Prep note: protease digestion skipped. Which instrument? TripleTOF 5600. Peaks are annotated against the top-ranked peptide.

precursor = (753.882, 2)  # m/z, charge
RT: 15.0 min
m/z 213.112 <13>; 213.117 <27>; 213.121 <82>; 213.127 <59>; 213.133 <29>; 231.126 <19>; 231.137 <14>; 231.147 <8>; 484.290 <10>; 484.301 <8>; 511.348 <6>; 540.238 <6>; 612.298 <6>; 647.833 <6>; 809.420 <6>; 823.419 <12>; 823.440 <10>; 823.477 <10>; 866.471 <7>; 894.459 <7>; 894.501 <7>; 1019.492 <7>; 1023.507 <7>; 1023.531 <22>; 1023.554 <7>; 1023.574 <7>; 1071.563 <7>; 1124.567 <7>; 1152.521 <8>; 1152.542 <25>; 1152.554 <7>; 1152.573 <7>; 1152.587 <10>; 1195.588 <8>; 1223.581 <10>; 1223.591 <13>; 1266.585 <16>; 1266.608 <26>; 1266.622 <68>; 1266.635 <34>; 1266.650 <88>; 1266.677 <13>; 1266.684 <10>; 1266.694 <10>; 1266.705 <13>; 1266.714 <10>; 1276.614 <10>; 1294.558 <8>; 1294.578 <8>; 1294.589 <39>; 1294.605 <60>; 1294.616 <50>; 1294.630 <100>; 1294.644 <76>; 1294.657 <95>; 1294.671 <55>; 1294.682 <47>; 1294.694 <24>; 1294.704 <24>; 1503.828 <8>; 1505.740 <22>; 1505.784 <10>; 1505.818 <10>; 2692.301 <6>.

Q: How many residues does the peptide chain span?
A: The peptide has 16 residues.

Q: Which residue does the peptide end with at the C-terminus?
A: P = proline.

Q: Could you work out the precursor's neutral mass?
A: The m/z less the proton mass (1.00728), all multiplied by 2, is 1505.749 Da.

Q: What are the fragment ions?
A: y2 (213.121), y12 (1023.507), y13 (1152.521), b4 (484.290), b9 (823.440), b10 (894.459), b11 (1023.531), b12 (1152.573), b13 (1223.591), b13^2 (612.298), b14 (1294.644), b14^2 (647.833), b14-18 (1276.614), a12 (1124.567), a14 (1266.650)

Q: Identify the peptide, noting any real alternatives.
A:
  VRVEPGGGAAEEAAPP (prob. 99%)

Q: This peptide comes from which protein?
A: Metal transporter CNNM3 (CNNM3, Q8NE01), residues 119 to 134.

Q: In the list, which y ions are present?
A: y2, y12 and y13.

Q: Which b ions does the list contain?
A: b4, b9, b10, b11, b12, b13 and b14.

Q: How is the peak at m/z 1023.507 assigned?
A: The peak at m/z 1023.507 belongs to y12, i.e. the last 12 residues (PGGGAAEEAAPP), charge 1+.